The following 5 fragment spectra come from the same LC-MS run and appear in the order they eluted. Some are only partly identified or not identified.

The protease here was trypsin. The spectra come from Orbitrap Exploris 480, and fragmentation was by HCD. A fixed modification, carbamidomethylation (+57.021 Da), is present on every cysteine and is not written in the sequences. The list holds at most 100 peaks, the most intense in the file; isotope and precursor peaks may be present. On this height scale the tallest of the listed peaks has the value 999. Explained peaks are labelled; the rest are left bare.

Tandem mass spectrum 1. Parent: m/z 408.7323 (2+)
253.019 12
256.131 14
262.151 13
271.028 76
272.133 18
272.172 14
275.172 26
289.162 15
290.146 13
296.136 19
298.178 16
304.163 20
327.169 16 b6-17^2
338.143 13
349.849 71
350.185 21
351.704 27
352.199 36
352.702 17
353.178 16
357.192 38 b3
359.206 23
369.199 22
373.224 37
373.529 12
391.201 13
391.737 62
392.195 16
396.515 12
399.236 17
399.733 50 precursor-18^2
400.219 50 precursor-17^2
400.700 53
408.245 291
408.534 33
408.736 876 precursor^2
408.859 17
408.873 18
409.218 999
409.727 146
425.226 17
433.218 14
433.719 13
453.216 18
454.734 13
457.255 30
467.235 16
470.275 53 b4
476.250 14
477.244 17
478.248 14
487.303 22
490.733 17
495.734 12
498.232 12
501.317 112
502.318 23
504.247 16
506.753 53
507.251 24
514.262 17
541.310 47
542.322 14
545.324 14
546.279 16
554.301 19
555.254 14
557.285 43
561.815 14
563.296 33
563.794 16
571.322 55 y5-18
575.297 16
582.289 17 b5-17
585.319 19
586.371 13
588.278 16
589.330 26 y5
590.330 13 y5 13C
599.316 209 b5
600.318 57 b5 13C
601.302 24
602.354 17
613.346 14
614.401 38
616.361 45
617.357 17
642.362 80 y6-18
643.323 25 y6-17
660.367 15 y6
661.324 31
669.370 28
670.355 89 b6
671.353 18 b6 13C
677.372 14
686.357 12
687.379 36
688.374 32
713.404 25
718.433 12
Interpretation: RAELEAK 0.75

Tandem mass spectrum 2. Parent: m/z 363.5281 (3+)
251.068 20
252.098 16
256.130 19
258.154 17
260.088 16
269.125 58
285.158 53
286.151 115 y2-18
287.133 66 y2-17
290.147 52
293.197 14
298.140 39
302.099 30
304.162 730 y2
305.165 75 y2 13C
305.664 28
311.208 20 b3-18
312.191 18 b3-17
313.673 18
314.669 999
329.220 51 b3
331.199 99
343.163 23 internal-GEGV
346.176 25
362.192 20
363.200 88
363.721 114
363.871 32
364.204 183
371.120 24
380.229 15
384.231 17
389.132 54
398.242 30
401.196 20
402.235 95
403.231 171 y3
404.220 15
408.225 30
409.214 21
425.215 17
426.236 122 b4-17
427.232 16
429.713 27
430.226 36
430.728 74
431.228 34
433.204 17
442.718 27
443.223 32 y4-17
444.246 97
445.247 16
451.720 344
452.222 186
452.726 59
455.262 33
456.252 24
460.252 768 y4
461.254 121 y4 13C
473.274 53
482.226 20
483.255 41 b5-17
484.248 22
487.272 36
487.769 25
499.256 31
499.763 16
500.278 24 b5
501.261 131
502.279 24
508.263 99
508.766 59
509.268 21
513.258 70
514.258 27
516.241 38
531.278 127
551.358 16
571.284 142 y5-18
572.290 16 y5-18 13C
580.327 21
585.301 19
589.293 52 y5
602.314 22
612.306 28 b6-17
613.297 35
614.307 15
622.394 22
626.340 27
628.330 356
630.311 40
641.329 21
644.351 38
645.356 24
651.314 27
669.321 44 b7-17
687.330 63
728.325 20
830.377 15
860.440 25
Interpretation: KISNGEGVER 0.95
Precursor error: +0.3 ppm
Bonds covered: 5 of 9

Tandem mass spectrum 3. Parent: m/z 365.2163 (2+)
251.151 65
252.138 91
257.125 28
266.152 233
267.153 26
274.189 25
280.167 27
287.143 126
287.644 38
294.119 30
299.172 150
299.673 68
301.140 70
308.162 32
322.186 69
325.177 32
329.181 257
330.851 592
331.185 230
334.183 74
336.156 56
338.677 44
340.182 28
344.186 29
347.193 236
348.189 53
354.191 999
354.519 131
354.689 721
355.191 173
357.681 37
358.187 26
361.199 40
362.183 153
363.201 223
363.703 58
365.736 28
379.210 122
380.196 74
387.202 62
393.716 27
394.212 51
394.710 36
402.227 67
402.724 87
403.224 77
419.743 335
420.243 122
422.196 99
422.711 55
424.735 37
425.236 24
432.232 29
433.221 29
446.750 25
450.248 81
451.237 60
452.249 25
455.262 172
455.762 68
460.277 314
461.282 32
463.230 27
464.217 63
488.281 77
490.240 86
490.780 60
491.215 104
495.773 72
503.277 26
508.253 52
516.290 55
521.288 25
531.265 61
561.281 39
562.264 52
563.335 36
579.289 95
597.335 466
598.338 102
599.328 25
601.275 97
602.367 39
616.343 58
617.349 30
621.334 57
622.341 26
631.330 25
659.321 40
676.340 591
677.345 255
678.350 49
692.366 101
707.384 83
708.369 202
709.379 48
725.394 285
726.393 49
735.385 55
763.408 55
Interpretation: unidentified
Some peaks fit a peptide that may have been co-isolated: NAAIQHIEAK, charge 3, m/z 365.54; its peaks: b3 (257.13), y3 (347.19), y4 (460.28), y5 (597.34), y6 (725.39)

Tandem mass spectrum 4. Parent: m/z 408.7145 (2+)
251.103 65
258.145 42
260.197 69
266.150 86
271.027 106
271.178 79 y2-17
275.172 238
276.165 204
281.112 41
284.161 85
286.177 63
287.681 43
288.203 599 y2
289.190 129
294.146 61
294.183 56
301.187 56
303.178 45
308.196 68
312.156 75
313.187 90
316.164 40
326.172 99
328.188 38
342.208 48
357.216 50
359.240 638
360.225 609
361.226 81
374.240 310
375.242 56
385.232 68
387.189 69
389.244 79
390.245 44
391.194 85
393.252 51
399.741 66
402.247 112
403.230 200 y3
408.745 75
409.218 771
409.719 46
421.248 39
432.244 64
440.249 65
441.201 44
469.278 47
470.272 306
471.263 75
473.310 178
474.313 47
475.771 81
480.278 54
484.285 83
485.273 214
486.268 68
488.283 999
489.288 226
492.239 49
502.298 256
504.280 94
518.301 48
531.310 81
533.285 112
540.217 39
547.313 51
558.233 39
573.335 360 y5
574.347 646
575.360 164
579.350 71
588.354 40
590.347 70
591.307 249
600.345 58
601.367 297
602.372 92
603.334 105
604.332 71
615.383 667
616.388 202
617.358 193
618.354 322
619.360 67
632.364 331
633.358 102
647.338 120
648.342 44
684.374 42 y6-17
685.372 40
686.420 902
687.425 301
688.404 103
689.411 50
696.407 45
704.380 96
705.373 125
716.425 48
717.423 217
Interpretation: DQGIDLR 0.55

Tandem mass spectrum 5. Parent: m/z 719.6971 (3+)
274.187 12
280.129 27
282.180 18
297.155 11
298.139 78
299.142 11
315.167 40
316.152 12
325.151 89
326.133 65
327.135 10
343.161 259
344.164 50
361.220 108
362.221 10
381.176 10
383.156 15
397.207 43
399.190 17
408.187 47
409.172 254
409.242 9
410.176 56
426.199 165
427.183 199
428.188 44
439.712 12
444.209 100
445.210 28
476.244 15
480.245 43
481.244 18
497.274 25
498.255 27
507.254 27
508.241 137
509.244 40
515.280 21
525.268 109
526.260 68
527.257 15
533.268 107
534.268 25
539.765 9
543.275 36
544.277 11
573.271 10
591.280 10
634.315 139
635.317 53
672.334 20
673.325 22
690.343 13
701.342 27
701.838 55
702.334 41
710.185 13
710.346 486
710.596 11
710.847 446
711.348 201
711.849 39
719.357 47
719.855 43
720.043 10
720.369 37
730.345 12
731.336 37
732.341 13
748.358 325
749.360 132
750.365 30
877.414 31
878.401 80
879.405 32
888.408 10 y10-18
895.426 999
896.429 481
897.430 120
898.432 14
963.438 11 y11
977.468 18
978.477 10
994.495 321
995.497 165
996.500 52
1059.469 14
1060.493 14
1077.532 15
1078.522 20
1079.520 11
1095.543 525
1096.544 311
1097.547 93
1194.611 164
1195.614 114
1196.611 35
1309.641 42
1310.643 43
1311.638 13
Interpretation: LLEIAQQQAQAGATADAGDSAK 0.55
Looks chimeric with: QDVTVFNTGDSVR, charge 2, m/z 719.35; its peaks: y2 (274.19), b3 (343.16), y3 (361.22), b4 (444.21), y4 (476.24), y5 (533.27), b5 (543.28), y6 (634.32), b6 (690.34), y7 (748.36), y8 (895.43), y9 (994.50), y10 (1095.54), y11 (1194.61), y12 (1309.64)